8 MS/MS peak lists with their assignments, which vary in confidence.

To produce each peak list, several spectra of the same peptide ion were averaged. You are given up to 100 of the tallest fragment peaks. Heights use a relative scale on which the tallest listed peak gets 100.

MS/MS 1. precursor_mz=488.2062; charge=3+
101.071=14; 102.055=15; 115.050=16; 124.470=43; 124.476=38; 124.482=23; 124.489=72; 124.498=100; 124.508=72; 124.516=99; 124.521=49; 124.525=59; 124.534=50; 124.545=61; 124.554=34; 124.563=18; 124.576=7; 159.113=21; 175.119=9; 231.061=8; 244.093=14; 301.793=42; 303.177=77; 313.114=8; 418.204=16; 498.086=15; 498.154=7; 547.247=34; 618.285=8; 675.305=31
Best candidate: GGESVN[+0.9840]DQGAEDQR
Confidence: high
Modifications: deamidation on N6
Formula: C55H87N19O28
Calculated monoisotopic mass: 1461.5968 Da
From protein: Chaperone protein ClpB (clpB, P63284)
Species: Escherichia coli
What each peak is:
| m/z | ion |
|---|---|
| 101.071 | Q immonium |
| 102.055 | E immonium |
| 115.050 | b2 |
| 175.119 | y1 |
| 244.093 | b3 |
| 303.177 | y2 |
| 313.114 | b4-H2O |
| 418.204 | y3 |
| 547.247 | y4 |
| 618.285 | y5 |
| 675.305 | y6 |

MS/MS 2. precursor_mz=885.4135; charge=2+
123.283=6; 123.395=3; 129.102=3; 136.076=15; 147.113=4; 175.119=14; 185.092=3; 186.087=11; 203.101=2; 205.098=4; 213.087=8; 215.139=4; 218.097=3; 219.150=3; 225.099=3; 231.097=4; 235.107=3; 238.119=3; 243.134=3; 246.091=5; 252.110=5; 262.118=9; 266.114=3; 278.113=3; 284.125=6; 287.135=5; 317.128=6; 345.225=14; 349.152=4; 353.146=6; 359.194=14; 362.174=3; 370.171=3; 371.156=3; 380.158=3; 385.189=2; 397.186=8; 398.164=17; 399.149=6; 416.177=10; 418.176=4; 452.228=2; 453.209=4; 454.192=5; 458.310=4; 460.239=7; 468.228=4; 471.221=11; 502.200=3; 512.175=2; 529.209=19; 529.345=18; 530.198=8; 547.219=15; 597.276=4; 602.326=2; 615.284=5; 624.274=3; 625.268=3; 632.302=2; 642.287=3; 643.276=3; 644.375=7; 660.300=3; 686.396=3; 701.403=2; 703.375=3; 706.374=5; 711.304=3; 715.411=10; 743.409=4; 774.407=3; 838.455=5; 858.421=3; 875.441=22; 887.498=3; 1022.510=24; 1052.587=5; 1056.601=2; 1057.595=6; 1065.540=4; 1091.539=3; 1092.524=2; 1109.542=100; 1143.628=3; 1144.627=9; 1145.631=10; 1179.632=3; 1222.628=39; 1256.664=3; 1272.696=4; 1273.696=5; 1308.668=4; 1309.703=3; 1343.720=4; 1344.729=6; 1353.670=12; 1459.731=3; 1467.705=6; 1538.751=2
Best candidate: ETAN[+0.9840]MISFC[+57.0215]ADAIGIR
Confidence: high
Modifications: deamidation on N4 and carbamidomethylation on C9
Formula: C74H120N20O26S2
Calculated monoisotopic mass: 1768.8124 Da
From protein: Putative carbamoyltransferase YgeW (ygeW, Q46803)
Species: Escherichia coli
What each peak is:
| m/z | ion |
|---|---|
| 175.119 | y1 |
| 203.101 | a2 |
| 213.087 | b2-H2O |
| 231.097 | b2 |
| 235.107 | int(SF) |
| 284.125 | b3-H2O |
| 345.225 | y3 |
| 399.149 | b4-H2O |
| 458.310 | y4 |
| 529.345 | y5 |
| 643.276 | b6-H2O |
| 644.375 | y6 |
| 715.411 | y7 |
| 858.421 | y8-NH3 |
| 875.441 | y8 |
| 1022.510 | y9 |
| 1091.539 | y10-H2O |
| 1092.524 | y10-NH3 |
| 1109.542 | y10 |
| 1222.628 | y11 |
| 1353.670 | y12 |

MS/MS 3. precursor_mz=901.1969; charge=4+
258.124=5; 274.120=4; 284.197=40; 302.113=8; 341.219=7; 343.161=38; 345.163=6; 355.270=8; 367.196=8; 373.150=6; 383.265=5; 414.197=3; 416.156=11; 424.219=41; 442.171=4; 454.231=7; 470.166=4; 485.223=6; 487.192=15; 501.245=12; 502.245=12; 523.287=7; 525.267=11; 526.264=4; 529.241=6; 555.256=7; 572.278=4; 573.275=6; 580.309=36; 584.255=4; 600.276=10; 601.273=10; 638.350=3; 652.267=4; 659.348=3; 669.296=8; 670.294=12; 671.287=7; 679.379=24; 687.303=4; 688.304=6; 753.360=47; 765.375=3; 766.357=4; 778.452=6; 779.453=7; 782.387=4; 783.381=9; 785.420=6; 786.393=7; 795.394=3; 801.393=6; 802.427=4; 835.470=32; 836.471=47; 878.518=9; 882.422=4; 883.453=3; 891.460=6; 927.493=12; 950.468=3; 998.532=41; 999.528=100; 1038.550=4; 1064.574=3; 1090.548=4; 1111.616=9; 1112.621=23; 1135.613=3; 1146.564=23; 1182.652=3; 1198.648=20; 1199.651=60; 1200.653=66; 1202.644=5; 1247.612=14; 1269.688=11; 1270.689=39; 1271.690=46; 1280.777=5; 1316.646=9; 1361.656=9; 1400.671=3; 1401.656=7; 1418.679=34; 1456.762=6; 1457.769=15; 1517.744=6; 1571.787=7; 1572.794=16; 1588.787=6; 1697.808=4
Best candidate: GGVNVAAGTGISNYIN[+0.9840]TIPVEEQPEYPGNLELER
Confidence: very low
Next best: GGVNVAAGTGISN[+0.9840]YINTIPVEEQPEYPGNLELER (very low); GGVN[+0.9840]VAAGTGISNYINTIPVEEQPEYPGNLELER (very low)
Same sequence; the site is what is uncertain.
What each peak is (best match):
| m/z | ion |
|---|---|
| 529.241 | y4-NH3 |
| 601.273 | y10-H2O(2+) |
| 659.348 | y5 |
| 766.357 | b10-H2O |
| 927.493 | y8 |
| 1090.548 | y9 |
| 1316.646 | y11 |
| 1400.671 | y24-H2O(2+) |
| 1572.794 | b17-H2O |

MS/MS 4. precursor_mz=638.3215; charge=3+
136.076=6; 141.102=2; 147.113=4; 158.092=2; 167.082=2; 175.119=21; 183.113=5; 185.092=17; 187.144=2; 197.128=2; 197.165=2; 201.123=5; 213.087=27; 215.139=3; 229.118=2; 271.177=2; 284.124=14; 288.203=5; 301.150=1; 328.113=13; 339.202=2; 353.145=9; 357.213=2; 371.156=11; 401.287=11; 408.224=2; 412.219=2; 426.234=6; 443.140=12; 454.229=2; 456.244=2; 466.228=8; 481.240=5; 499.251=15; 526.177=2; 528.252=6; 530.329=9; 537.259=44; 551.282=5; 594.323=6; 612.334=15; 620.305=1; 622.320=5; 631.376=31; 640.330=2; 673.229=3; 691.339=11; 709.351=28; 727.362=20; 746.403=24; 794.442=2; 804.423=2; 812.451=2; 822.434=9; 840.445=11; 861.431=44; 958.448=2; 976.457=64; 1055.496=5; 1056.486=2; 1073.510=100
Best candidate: EVKPDASIPDDDTELLR
Confidence: high
Modifications: none
Formula: C81H133N21O32
Calculated monoisotopic mass: 1911.9426 Da
From protein: Anti-adapter protein IraP (iraP, P0AAN9)
Species: Escherichia coli
What each peak is:
| m/z | ion |
|---|---|
| 158.092 | y1-NH3 |
| 175.119 | y1 |
| 185.092 | int(PD-CO) |
| 201.123 | a2 |
| 213.087 | int(PD) |
| 229.118 | b2 |
| 271.177 | y2-NH3 |
| 284.124 | int(PDA) |
| 288.203 | y2 |
| 328.113 | int(PDD) |
| 339.202 | b3-H2O |
| 357.213 | b3 |
| 371.156 | int(PDAS) |
| 401.287 | y3 |
| 412.219 | int(KPDA) |
| 443.140 | int(PDDD) |
| 528.252 | y9-H2O(2+) |
| 530.329 | y4 |
| 537.259 | y9(2+) |
| 551.282 | b5-H2O |
| 612.334 | a6 |
| 622.320 | b6-H2O |
| 631.376 | y5 |
| 640.330 | b6 |
| 673.229 | int(PDDDTE) |
| 709.351 | b7-H2O |
| 727.362 | b7 |
| 746.403 | y6 |
| 812.451 | a8 |
| 822.434 | b8-H2O |
| 840.445 | b8 |
| 861.431 | y7 |
| 958.448 | y8-H2O |
| 976.457 | y8 |
| 1055.496 | y9-H2O |
| 1056.486 | y9-NH3 |
| 1073.510 | y9 |

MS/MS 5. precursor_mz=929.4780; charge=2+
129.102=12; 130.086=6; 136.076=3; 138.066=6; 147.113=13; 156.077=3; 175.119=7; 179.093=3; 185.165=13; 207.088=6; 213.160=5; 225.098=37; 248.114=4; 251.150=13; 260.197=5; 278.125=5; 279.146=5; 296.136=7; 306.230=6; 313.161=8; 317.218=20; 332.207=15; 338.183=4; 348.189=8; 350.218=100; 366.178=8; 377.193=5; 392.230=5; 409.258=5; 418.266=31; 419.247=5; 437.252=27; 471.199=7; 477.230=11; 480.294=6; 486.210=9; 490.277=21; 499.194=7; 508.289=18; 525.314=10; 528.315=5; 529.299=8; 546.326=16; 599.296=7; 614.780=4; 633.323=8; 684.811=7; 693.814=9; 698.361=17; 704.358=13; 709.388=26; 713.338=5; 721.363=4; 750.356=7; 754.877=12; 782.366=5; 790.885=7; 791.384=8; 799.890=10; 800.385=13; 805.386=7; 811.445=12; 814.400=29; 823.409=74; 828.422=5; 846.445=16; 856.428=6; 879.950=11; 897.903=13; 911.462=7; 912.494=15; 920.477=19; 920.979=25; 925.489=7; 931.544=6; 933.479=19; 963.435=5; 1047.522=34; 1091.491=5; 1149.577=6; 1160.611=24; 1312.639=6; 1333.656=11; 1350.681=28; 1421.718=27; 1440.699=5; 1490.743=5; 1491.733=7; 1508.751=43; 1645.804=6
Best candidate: GGEVQNLLNQMQQASIK
Confidence: fairly high
Modifications: none
Formula: C77H132N24O27S
Calculated monoisotopic mass: 1856.9414 Da
From protein: Alpha-2-macroglobulin (yfhM, P76578)
Species: Escherichia coli
What each peak is:
| m/z | ion |
|---|---|
| 129.102 | y1-H2O |
| 130.086 | y1-NH3 |
| 147.113 | y1 |
| 260.197 | y2 |
| 418.266 | y4 |
| 528.315 | y5-H2O |
| 529.299 | y5-NH3 |
| 546.326 | y5 |
| 698.361 | b7 |
| 811.445 | b8 |
| 920.477 | prec-H2O(2+) |
| 920.979 | prec-NH3(2+) |
| 925.489 | b9 |
| 933.479 | y8 |
| 1047.522 | y9 |
| 1160.611 | y10 |
| 1312.639 | b12 |
| 1440.699 | b13 |

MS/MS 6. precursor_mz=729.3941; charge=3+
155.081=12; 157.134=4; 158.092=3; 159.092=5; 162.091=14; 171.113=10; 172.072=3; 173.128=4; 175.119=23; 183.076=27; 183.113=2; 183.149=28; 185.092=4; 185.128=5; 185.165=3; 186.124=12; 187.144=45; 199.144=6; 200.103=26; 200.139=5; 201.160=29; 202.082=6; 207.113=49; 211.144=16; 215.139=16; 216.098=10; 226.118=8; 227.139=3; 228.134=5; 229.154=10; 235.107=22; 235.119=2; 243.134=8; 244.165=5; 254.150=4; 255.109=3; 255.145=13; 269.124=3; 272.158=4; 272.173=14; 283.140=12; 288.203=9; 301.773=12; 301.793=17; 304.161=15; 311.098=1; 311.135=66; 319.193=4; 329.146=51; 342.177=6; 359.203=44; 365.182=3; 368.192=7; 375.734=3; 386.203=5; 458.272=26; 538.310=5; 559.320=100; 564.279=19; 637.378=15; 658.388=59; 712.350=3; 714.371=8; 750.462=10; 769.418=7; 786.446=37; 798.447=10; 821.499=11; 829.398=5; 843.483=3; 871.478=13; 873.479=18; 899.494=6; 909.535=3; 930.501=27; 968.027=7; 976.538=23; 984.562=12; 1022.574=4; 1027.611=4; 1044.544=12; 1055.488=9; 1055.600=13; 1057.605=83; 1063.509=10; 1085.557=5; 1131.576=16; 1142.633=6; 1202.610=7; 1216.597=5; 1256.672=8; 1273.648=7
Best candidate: FSPGQRVVLASNGSQVTVSPR
Confidence: high
Modifications: none
Formula: C94H156N30O30
Calculated monoisotopic mass: 2185.1604 Da
From protein: Outer membrane lipoprotein SlyB (slyB, P0A905)
Species: Escherichia coli
What each peak is:
| m/z | ion |
|---|---|
| 155.081 | int(PG) |
| 157.134 | int(LA-CO) |
| 158.092 | y1-NH3 |
| 172.072 | int(NG) |
| 175.119 | y1 |
| 185.092 | int(SP) |
| 185.128 | int(LA) |
| 199.144 | int(VV) |
| 200.139 | int(QV-CO) |
| 202.082 | int(SN) |
| 207.113 | a2 |
| 216.098 | int(SQ) |
| 228.134 | int(QV) |
| 235.107 | b2 |
| 254.150 | int(LAS-H2O) |
| 255.145 | y2-NH3 |
| 272.158 | int(LAS) |
| 272.173 | y2 |
| 283.140 | int(PGQ) |
| 342.177 | y3-NH3 |
| 359.203 | y3 |
| 386.203 | int(LASN) |
| 458.272 | y4 |
| 538.310 | int(PGQRV) |
| 559.320 | y5 |
| 637.378 | int(PGQRVV) |
| 658.388 | y6 |
| 769.418 | y7-NH3 |
| 786.446 | y7 |
| 843.483 | a8 |
| 871.478 | b8 |
| 873.479 | y8 |
| 899.494 | y17(2+) |
| 930.501 | y9 |
| 968.027 | y19-NH3(2+) |
| 976.538 | y19(2+) |
| 984.562 | b9 |
| 1027.611 | a10 |
| 1044.544 | y10 |
| 1055.600 | b10 |
| 1131.576 | y11 |
| 1142.633 | b11 |
| 1202.610 | y12 |
| 1256.672 | b12 |

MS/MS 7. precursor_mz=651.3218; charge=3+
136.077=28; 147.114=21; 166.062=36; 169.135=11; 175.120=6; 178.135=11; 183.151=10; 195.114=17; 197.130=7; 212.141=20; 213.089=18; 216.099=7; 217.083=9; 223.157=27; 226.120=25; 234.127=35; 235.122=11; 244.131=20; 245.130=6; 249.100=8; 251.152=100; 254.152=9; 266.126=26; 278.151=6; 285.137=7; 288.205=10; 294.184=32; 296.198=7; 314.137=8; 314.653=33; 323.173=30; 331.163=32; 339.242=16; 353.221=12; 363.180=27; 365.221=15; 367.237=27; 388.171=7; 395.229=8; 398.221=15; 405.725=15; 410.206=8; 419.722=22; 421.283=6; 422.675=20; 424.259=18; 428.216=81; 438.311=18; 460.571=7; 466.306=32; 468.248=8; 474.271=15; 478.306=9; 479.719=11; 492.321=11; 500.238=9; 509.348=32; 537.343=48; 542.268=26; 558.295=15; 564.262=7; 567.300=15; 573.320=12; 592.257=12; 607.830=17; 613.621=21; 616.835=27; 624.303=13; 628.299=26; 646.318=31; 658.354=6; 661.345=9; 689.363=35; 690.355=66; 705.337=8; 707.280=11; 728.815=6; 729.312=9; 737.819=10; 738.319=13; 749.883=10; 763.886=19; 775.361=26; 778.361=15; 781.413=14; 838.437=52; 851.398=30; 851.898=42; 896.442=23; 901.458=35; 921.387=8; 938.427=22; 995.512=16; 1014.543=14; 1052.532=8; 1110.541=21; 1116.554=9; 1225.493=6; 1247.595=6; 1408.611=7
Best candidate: FRALSNPDLYEGDGELR
Confidence: high
Modifications: none
Formula: C85H130N24O29
Calculated monoisotopic mass: 1950.9436 Da
From protein: Chaperone protein HtpG (htpG, P0A6Z3)
Species: Escherichia coli
What each peak is:
| m/z | ion |
|---|---|
| 136.077 | Y immonium |
| 175.120 | y1 |
| 288.205 | y2 |
| 474.271 | y4 |
| 646.318 | y6 |
| 775.361 | y7 |
| 901.458 | b8 |
| 938.427 | y8 |
| 1014.543 | b9 |

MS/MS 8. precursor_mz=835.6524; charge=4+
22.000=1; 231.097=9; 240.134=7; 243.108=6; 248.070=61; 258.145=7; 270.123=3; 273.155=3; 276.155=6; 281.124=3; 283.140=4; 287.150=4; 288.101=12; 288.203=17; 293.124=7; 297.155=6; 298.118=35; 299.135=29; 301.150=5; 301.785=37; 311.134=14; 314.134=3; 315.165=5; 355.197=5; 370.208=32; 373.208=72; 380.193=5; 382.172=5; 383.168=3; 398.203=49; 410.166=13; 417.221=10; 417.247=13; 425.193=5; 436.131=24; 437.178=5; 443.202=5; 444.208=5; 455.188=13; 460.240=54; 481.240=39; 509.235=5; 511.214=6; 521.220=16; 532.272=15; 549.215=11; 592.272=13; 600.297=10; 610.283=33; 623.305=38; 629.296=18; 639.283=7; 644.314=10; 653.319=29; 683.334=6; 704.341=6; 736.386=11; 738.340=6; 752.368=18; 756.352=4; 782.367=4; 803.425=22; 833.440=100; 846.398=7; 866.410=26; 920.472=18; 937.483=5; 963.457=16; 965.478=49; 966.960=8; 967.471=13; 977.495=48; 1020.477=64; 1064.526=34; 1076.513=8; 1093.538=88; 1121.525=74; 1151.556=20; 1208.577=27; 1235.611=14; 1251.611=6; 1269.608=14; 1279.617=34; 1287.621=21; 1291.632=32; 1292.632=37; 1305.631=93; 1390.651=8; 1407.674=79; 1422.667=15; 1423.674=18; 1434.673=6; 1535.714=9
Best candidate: GGGAGTTHLNVQWQPSGGVTEPGSSGSPIYSPEK
Confidence: high
Modifications: none
Formula: C144H219N41O51
Calculated monoisotopic mass: 3338.5804 Da
What each peak is:
| m/z | ion |
|---|---|
| 231.097 | int(TE) |
| 243.108 | b4 |
| 258.145 | y2-H2O |
| 276.155 | y2 |
| 299.135 | int(PSGG) |
| 301.150 | int(SGGV) |
| 314.134 | int(SPE) |
| 315.165 | int(GGVT) |
| 355.197 | y3-H2O |
| 373.208 | y3 |
| 383.168 | b6-H2O |
| 398.203 | int(PSGGV) |
| 417.221 | y7(2+) |
| 425.193 | b10-NH3(2+) |
| 443.202 | int(QWQ) |
| 460.240 | y4 |
| 623.305 | y5 |
| 639.283 | b8 |
| 644.314 | y13-H2O(2+) |
| 653.319 | y13(2+) |
| 704.341 | b14(2+) |
| 736.386 | y6 |
| 752.368 | b9 |
| 833.440 | y7 |
| 866.410 | b10 |
| 920.472 | y8 |
| 937.483 | a11 |
| 965.478 | b11 |
| 966.960 | y20(2+) |
| 967.471 | y20(2+) M+1 |
| 977.495 | y9 |
| 1064.526 | y10 |
| 1076.513 | b12-NH3 |
| 1093.538 | b12 |
| 1151.556 | y11 |
| 1208.577 | y12 |
| 1251.611 | a13 |
| 1279.617 | b13 |
| 1287.621 | y13-H2O |
| 1305.631 | y13 |
| 1390.651 | b14-NH3 |
| 1407.674 | b14 |
| 1434.673 | y14 |
| 1535.714 | y15 |

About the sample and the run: Sample species: Escherichia coli. The method of fragmentation was HCD.